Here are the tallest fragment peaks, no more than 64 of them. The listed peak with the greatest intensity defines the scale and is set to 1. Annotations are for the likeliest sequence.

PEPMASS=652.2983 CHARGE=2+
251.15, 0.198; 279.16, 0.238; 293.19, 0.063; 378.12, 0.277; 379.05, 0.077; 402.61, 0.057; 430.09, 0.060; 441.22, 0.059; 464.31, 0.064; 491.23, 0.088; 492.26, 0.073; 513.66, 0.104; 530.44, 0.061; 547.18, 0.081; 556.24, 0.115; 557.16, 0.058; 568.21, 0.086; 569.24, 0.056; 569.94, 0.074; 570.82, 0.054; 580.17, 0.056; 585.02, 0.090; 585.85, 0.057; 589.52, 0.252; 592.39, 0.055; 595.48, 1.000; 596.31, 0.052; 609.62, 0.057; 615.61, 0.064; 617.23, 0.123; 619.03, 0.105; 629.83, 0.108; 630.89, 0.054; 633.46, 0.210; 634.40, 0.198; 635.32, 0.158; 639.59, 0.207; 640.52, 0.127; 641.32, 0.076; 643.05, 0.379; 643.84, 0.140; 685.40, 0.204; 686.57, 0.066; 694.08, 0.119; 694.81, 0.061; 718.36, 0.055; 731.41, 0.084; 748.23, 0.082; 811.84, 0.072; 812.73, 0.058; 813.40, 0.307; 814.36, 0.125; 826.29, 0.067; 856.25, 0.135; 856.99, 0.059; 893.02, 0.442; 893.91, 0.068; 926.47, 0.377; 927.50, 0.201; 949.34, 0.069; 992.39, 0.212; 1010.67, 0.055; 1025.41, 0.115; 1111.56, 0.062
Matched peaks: [(441.22, "y3+ +FM(ox)K"), (556.24, "y4+ +D"), (685.40, "y5+ +E"), (813.40, "y6+ +Q"), (926.47, "y7+ +I"), (1025.41, "y8+ +V"), (279.16, "b2+ +DY"), (378.12, "b3+ +V"), (491.23, "b4+ +I"), (731.41, "b6-NH3+"), (992.39, "b8-H2O+"), (251.15, "a2+"), (643.05, "precursor-H2O++"), (379.05, "b3+ isotope"), (686.57, "y5+ isotope"), (814.36, "y6+ isotope"), (927.50, "y7+ isotope")]
Putative peptide: DYVIQEDFM(ox)K (confidence 99%)
Formula: C58H86N12O20S | Bond coverage: 6 of 9 | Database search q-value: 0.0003 | Protein match: AAA+ ATPase domain-containing protein (KP509_04G052100, A0A8T2USP7) | Position in protein: 365-374 | Organism: Ceratopteris richardii | Precursor neutral mass: 1302.582 Da | Stretches of unproven order: D1-Y2, F8-K10

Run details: Material from Ceratopteris richardii was analysed. Sample details: run type: fraction series; material: frond extract; extract: native extract, size exclusion chromatography. Protease for the digest: trypsin. MS used: Orbitrap Fusion. MS2 resolution: low (0.5 m/z tolerance).